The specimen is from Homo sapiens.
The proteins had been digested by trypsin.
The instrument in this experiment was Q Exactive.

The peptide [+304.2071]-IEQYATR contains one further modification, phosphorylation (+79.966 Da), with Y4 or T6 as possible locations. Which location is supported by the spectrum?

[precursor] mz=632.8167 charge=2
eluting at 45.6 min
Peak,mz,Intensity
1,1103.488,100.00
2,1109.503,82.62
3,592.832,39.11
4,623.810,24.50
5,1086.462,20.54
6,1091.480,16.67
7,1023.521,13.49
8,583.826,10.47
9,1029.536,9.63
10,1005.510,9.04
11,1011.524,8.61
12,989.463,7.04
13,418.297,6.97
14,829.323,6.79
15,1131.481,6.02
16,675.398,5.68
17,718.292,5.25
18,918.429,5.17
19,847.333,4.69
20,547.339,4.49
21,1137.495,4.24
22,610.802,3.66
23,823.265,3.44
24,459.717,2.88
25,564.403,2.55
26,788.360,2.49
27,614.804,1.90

Answer: Y4 ([+304.2071]-IEQY[+79.9663]ATR). b4 at 918.429 and b5 at 989.463 can be explained by Y4 but not by T6.

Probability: 99%
Labelled peaks:
623.810  prec-H2O^2+
583.826  prec-H3PO4^2+
989.463  b5
418.297  b1
829.323  y6-H2O
675.398  b3
718.292  y5
918.429  b4
847.333  y6
547.339  b2